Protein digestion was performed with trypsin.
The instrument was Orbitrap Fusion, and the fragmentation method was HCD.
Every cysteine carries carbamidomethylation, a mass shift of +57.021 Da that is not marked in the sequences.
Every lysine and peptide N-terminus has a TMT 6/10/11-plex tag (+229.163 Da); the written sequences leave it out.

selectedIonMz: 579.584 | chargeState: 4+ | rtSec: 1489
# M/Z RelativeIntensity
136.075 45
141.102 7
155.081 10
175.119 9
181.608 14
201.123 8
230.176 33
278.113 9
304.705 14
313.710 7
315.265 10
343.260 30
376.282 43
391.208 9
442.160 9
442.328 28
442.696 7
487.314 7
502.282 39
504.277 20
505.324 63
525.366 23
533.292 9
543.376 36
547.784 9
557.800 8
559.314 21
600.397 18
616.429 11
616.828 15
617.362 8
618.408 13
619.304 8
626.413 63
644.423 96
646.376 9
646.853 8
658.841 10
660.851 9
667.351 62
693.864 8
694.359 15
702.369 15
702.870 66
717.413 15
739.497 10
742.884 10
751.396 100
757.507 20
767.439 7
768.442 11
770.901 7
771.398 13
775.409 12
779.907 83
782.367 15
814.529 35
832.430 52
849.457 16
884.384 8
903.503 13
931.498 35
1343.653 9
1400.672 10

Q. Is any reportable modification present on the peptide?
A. Modifications to report: none.

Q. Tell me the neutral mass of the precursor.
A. Applying (m/z − 1.00728) × 4 yields 2314.307 Da.

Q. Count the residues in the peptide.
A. Number of residues: 17.

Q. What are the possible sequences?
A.
* IVTTLGPATDRDNNLEK 99%

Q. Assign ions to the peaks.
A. {"155.081": "internal GP", "201.123": "internal VT", "315.265": "a1", "343.260": "b1", "376.282": "y1", "442.328": "b2", "487.314": "y2-H2O", "505.324": "y2", "525.366": "b3-H2O", "543.376": "b3", "559.314": "y7(2+)", "600.397": "y3-H2O", "616.429": "a4", "616.828": "y8(2+)", "618.408": "y3", "626.413": "b4-H2O", "644.423": "b4", "658.841": "y9-NH3(2+)", "667.351": "y9(2+)", "693.864": "y10-H2O(2+)", "694.359": "y10-NH3(2+)", "702.870": "y10(2+)", "739.497": "b5-H2O", "742.884": "y11-NH3(2+)", "751.396": "y11(2+)", "757.507": "b5", "770.901": "y12-H2O(2+)", "771.398": "y12-NH3(2+)", "779.907": "y12(2+)", "814.529": "b6", "849.457": "b14(2+)"}

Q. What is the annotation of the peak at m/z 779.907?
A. That's y12(2+) at m/z 779.907, in other words the last 12 residues (GPATDRDNNLEK), charge 2+.

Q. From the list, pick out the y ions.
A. y1, y2, y3, y7, y8, y9, y10, y11 and y12.

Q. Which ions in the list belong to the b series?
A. b1, b2, b3, b4, b5, b6 and b14.